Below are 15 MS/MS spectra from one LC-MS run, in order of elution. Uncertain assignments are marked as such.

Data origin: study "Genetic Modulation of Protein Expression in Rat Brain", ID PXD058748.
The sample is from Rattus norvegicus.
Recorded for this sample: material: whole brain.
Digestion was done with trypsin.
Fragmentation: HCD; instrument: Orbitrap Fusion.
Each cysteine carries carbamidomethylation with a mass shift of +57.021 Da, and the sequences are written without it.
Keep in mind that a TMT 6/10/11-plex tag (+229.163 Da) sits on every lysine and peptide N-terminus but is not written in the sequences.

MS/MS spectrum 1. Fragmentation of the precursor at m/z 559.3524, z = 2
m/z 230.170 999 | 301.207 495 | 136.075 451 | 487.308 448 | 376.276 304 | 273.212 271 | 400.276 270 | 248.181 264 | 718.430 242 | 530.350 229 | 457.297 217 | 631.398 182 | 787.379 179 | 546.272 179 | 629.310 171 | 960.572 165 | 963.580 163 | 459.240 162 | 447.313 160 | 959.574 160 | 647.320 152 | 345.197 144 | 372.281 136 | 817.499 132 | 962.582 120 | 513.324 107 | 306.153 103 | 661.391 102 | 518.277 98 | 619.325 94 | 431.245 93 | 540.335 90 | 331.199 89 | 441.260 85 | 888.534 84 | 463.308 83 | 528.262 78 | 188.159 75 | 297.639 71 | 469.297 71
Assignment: AVSAPSK (confidence 0.75)
Peaks accounted for: 376.28 y1 | 463.31 y2 | 631.40 y4 | 718.43 y5 | 817.50 y6 | 301.21 b1 | 400.28 b2 | 487.31 b3 | 469.30 b3-H2O | 540.34 b4-H2O | 273.21 a1 | 372.28 a2 | 230.17 whole tag

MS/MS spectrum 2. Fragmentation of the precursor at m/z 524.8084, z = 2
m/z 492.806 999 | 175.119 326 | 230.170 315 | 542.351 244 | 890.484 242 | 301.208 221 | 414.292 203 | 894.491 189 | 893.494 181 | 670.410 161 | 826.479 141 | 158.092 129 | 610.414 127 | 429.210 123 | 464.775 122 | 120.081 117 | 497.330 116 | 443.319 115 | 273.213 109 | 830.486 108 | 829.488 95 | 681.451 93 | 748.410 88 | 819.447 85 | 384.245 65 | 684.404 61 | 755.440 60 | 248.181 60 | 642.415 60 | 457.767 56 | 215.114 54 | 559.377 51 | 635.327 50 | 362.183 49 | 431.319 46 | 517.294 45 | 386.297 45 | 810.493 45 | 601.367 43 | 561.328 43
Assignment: AIQQFGR (confidence 0.80)
Peaks accounted for: 175.12 y1 | 635.33 y5 | 748.41 y6 | 301.21 b1 | 414.29 b2 | 542.35 b3 | 670.41 b4 | 158.09 y1-NH3 | 215.11 y2-NH3 | 362.18 y3-NH3 | 273.21 a1 | 386.30 a2 | 642.42 a4 | 120.08 immonium F | 230.17 whole tag

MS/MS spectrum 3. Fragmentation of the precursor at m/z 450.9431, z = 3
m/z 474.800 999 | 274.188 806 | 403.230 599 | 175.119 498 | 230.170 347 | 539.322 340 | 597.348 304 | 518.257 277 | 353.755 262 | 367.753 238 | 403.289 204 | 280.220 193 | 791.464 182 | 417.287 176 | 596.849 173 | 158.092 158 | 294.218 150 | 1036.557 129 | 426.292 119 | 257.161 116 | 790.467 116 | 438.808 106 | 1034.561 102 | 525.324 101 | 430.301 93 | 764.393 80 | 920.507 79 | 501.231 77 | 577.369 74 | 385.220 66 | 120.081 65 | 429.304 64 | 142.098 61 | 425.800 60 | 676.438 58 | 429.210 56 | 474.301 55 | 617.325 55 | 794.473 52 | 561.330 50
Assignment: KFVDIDR (confidence 0.45)
Peaks accounted for: 175.12 y1 | 403.23 y3 | 518.26 y4 | 617.33 y5 | 764.39 y6 | 294.22 b1++ | 367.75 b2++ | 417.29 b3++ | 474.80 b4++ | 158.09 y1-NH3 | 385.22 y3-H2O | 501.23 y4-NH3 | 120.08 immonium F | 230.17 whole tag

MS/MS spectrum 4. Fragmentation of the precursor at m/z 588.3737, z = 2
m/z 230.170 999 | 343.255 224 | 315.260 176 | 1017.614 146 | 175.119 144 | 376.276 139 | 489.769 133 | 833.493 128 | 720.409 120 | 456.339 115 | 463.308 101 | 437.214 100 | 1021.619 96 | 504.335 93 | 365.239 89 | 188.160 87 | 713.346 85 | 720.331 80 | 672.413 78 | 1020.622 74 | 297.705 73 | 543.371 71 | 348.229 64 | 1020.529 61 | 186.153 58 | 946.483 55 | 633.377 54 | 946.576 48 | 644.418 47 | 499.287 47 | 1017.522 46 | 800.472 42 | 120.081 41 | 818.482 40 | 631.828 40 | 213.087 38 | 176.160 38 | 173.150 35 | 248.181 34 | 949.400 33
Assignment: unidentified

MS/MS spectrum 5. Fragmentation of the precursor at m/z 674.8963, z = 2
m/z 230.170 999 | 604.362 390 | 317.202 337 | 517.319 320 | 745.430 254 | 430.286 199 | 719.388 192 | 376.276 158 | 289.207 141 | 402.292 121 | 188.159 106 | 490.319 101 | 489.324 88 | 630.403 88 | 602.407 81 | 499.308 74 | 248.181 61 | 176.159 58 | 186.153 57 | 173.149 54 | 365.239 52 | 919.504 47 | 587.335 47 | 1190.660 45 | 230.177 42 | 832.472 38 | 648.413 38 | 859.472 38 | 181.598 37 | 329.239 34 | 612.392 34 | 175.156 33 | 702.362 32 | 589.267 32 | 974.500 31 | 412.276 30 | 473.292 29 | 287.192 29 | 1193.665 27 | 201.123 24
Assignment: not identified

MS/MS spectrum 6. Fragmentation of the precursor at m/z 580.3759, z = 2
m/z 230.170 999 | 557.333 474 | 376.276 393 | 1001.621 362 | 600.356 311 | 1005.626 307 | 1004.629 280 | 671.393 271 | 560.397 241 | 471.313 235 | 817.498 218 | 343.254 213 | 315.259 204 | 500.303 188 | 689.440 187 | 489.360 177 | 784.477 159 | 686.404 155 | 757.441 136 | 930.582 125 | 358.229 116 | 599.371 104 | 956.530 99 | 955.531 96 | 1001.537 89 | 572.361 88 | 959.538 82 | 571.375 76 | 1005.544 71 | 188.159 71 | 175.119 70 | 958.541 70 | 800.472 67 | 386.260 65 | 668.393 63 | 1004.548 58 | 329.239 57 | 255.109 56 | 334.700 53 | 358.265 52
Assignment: none found

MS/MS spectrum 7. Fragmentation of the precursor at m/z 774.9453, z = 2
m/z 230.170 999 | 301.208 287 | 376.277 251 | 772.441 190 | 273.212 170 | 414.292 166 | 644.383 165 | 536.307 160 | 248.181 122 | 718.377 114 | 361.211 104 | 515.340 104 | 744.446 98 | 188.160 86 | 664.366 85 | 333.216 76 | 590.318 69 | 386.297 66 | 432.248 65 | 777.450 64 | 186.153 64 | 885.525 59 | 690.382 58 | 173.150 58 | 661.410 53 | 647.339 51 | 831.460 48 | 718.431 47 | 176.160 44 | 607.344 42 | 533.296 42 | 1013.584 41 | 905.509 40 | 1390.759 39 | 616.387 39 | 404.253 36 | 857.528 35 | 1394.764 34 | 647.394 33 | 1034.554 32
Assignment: ALTEQLQCK (confidence 0.99)
Mods: only the fixed ones | Order not fixed by the main ion series: none
Peaks accounted for: 376.28 y1 | 536.31 y2 | 664.37 y3 | 777.45 y4 | 905.51 y5 | 1034.55 y6 | 301.21 b1 | 414.29 b2 | 515.34 b3 | 644.38 b4 | 772.44 b5 | 885.53 b6 | 1013.58 b7 | 647.34 y3-NH3 | 273.21 a1 | 386.30 a2 | 616.39 a4 | 744.45 a5 | 857.53 a6 | 230.17 whole tag

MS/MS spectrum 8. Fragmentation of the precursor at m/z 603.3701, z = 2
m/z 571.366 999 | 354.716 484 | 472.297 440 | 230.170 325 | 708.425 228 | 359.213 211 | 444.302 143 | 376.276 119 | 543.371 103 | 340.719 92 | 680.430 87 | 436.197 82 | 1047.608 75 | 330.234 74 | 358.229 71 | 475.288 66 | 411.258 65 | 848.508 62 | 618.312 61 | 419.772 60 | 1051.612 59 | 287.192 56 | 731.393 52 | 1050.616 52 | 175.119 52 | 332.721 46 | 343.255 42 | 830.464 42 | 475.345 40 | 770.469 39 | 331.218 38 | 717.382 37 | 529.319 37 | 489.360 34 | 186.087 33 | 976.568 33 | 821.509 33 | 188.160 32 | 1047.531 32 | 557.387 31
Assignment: GAPFEVK (confidence 0.55)
Peaks accounted for: 376.28 y1 | 475.35 y2 | 848.51 y5 | 287.19 b1 | 358.23 b2 | 731.39 b5 | 830.46 b6 | 330.23 a2 | 230.17 whole tag

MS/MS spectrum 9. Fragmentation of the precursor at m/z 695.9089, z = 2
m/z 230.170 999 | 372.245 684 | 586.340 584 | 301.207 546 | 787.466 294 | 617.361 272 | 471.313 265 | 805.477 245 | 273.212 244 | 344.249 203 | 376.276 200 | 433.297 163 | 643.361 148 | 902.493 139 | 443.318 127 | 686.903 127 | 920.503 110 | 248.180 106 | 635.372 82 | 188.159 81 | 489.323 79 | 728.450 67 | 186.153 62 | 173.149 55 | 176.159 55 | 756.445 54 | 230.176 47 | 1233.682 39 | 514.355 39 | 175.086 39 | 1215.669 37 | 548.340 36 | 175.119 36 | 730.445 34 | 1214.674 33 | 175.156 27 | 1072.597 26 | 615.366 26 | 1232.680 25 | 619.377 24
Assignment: AGLDGSERK (confidence 0.60)
Peaks accounted for: 376.28 y1 | 805.48 y5 | 920.50 y6 | 301.21 b1 | 471.31 b3 | 586.34 b4 | 643.36 b5 | 730.45 y4-H2O | 787.47 y5-H2O | 902.49 y6-H2O | 1072.60 y8-H2O | 273.21 a1 | 443.32 a3 | 615.37 a5 | 686.90 precursor-H2O++ | 230.17 whole tag

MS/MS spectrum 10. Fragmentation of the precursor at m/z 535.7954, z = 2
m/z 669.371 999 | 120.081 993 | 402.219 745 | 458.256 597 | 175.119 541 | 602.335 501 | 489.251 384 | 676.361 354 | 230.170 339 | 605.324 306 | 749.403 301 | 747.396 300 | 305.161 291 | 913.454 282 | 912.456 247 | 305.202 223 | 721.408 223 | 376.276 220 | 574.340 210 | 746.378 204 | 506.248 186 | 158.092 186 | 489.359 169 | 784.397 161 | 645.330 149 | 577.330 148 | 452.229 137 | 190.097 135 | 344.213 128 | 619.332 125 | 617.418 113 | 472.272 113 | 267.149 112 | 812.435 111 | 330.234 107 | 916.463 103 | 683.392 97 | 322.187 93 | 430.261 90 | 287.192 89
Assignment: no reliable match

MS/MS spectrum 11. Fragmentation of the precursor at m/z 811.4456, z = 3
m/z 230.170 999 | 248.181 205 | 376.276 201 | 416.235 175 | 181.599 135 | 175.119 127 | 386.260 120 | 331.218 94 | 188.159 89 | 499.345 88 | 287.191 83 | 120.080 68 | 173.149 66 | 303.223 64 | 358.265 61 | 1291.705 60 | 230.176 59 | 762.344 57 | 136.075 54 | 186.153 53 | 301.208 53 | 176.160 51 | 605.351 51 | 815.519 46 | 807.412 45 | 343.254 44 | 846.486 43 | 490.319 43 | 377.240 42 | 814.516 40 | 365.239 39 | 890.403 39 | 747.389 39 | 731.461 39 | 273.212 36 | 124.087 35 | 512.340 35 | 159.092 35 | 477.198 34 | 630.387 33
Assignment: ADWCQPLKEDLQNK (confidence 0.98)
Mods: only the fixed ones | Order not fixed by the main ion series: W3-C4, P6-E9, L11-Q12
Peaks accounted for: 376.28 y1 | 490.32 y2 | 731.46 y4 | 846.49 y5 | 301.21 b1 | 416.24 b2 | 762.34 b4 | 890.40 b5 | 358.27 y1-H2O | 273.21 a1 | 159.09 immonium W | 230.17 whole tag

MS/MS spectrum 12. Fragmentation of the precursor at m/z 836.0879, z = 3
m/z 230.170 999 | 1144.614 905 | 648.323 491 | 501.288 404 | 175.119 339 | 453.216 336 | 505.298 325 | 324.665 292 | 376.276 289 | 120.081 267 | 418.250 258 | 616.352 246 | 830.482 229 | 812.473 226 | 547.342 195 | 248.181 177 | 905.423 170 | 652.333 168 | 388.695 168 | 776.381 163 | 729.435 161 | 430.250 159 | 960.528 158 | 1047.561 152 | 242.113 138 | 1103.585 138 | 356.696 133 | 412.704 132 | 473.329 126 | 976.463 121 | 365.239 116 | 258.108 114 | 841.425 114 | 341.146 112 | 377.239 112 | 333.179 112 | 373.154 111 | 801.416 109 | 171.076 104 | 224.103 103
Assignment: AEAM(ox)QEASEAVPSGMLSVLGQR (confidence 0.90)
Mods: oxidation on M4 | Order not fixed by the main ion series: A1-E2, S8-V11, G14-Q21
Peaks accounted for: 175.12 y1 | 960.53 y9 | 1047.56 y10 | 1144.61 y11 | 801.42 y16++ | 430.25 b2 | 501.29 b3 | 648.32 b4 | 776.38 b5 | 905.42 b6 | 976.46 b7 | 841.43 b6-CH4SO | 224.10 int PSG-H2O | 242.11 int PSG | 373.15 int PSGM | 230.17 whole tag
Likely interfering peptide: STPTLTVFPPSTEELQGNK, charge 3, m/z 835.46; its peaks: 376.28 y1 | 418.25 b2 | 547.34 y3 | 616.35 b4 | 729.44 b5 | 830.48 b6

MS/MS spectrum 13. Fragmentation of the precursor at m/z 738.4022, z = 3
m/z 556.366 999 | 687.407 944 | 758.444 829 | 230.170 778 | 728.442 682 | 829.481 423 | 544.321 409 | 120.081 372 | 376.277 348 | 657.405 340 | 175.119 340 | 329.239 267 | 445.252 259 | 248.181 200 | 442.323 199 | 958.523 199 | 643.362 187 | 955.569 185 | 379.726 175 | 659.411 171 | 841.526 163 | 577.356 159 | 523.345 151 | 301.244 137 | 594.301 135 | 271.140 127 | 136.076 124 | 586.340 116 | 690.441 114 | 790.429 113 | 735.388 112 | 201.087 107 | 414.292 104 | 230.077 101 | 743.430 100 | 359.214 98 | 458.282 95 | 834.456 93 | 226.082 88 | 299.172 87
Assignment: VLNMAAENDANIAIVGNVR (confidence 0.99)
Mods: only the fixed ones | Order not fixed by the main ion series: N8-A10, G16-V18
Peaks accounted for: 175.12 y1 | 445.25 y4 | 544.32 y5 | 657.41 y6 | 728.44 y7 | 841.53 y8 | 955.57 y9 | 329.24 b1 | 442.32 b2 | 556.37 b3 | 687.41 b4 | 758.44 b5 | 829.48 b6 | 958.52 b7 | 301.24 a1 | 659.41 a4 | 201.09 int AE | 230.08 int ND | 271.14 int VGN | 299.17 int ANI | 230.17 whole tag

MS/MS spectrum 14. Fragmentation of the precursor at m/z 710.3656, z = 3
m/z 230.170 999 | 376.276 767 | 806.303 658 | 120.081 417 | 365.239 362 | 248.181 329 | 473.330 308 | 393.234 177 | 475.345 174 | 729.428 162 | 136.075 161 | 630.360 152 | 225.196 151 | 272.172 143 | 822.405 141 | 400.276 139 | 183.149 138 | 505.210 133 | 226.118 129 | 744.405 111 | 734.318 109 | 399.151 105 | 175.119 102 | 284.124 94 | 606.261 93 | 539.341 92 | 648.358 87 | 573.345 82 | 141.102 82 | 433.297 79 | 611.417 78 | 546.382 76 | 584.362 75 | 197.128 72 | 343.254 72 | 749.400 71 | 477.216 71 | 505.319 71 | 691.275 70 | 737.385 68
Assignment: DFLCGLPCGFEEVK (confidence 0.55)
Peaks accounted for: 376.28 y1 | 475.35 y2 | 822.41 b5 | 120.08 immonium F | 230.17 whole tag

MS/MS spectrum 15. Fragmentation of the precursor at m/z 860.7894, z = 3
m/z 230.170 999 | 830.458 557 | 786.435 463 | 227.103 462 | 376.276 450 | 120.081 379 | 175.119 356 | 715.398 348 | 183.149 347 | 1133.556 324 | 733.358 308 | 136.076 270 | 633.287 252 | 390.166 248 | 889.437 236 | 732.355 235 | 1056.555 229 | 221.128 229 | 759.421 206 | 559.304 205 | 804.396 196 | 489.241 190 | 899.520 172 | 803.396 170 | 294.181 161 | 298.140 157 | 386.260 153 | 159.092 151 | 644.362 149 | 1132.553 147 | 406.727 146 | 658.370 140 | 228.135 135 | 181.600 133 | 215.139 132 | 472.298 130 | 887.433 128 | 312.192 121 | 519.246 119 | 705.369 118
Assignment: SNQVTAPEYVFLISELAGEQR (confidence 0.90)
Mods: only the fixed ones | Order not fixed by the main ion series: S1-Q3, P7-E8, Y9-I13, S14-A17, G18-Q20
Peaks accounted for: 175.12 y1 | 489.24 y4 | 889.44 y8 | 559.30 b3 | 658.37 b4 | 759.42 b5 | 830.46 b6 | 1056.56 b8 | 298.14 int APE | 390.17 int PEY | 120.08 immonium F | 136.08 immonium Y | 230.17 whole tag